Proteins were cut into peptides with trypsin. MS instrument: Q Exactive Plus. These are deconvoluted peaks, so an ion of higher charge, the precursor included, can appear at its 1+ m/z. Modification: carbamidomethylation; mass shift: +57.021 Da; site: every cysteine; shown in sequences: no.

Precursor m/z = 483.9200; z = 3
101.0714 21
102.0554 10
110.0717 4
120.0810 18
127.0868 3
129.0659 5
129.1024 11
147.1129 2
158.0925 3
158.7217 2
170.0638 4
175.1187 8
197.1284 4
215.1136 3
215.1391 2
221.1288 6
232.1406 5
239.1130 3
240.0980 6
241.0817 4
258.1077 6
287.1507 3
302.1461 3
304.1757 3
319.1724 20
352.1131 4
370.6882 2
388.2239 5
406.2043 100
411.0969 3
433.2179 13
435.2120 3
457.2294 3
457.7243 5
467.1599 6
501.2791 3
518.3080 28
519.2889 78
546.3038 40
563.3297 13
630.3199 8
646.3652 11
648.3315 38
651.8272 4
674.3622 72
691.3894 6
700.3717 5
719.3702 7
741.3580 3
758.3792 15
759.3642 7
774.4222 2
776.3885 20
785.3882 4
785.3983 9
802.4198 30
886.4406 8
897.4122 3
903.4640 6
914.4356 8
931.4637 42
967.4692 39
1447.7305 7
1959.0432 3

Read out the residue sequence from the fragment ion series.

The uncharged mass of the precursor at m/z 483.9200 (3+) is 1448.738 Da.

Start at 19.018 (water plus a proton) and follow the y series from the C-terminus:
y1 175.1187: +156.1009 = R
y2 232.1406: +57.0219 = G
y3 319.1724: +87.0318 = S
y4 406.2043: +87.0319 = S
y5 519.2889: +113.0846 = L/I
y6 648.3315: +129.0426 = E
y7 776.3885: +128.0570 = Q
Beyond the last y ion, up to the whole peptide (MH+): 673.36 = a gap, left open

Take a proton (1.007) as the start and read the b series from the N-terminus:
b2 304.1757: +303.1684 = maybe F + R; order not shown
b3 433.2179: +129.0422 = E
b4 546.3038: +113.0859 = L/I
b5 674.3622: +128.0584 = Q
b6 802.4198: +128.0576 = Q
b7 931.4637: +129.0439 = E

From these steps alone: {303.1684}ELQQELSSGR. Mass does not tell L from I, so L stands for either.

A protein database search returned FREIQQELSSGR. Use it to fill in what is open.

FR weighs 303.170, for the gap of 303.1684.
Whole peptide: calculated 1448.737 Da, measured 1448.738.

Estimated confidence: 0.99
Peaks accounted for: 175.1187 is y1 +R; 232.1406 is y2 +G; 319.1724 is y3 +S; 406.2043 is y4 +S; 519.2889 is y5 +L; 648.3315 is y6 +E; 776.3885 is y7 +Q; 304.1757 is b2 +FR; 433.2179 is b3 +E; 546.3038 is b4 +I; 674.3622 is b5 +Q; 802.4198 is b6 +Q; 931.4637 is b7 +E; 158.0925 is y1-NH3; 215.1136 is y2-NH3; 302.1461 is y3-NH3; 501.2791 is y5-H2O; 630.3199 is y6-H2O; 758.3792 is y7-H2O; 759.3642 is y7-NH3; 886.4406 is y8-H2O; 287.1507 is b2-NH3; 785.3983 is b6-NH3; 914.4356 is b7-NH3; 457.2294 is b7-H2O^2; 457.7243 is b7-NH3^2; 518.3080 is a4; 646.3652 is a5; 774.4222 is a6; 903.4640 is a7; 240.0980 is internal QE-H2O; 258.1077 is internal QE; 101.0714 is Imm-Q; 102.0554 is Imm-E; 120.0810 is Imm-F